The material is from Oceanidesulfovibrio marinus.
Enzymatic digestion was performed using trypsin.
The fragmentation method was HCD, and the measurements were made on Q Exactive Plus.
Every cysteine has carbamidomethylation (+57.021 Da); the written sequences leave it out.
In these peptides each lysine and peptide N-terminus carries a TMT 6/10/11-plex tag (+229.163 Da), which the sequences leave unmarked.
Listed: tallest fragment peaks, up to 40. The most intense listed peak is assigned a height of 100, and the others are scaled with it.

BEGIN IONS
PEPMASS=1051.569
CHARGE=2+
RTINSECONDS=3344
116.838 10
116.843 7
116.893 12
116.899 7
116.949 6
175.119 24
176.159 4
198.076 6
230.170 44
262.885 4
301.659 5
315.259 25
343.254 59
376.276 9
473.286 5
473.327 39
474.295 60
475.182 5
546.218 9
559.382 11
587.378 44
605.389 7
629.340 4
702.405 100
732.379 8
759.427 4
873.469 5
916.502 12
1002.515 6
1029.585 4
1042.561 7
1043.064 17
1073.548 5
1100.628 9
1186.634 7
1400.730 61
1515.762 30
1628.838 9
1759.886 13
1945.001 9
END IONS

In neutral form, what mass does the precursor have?
The expression (m/z − 1.00728) × 2 evaluates to 2101.123 Da.

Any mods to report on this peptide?
Yes, this peptide has deamidation on N4.

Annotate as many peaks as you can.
{"y1": 175.119, "y5": 473.286, "y8": 732.379, "y10": 916.502, "y11": 1029.585, "y12": 1100.628, "y15": 1400.730, "y16": 1515.762, "y17": 1628.838, "y18": 1759.886, "b1": 343.254, "b2": 474.295, "b3": 587.378, "b4": 702.405, "b5": 759.427, "b6": 873.469, "b7": 1002.515, "b8": 1073.548, "b9": 1186.634, "a1": 315.259, "a3": 559.382, "precursor-H2O²⁺": 1042.561, "precursor-NH3²⁺": 1043.064, "intact tag": 230.170}

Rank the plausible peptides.
1) IMIN[Deamidated]GNEAIALGAMAAGVR: 0.99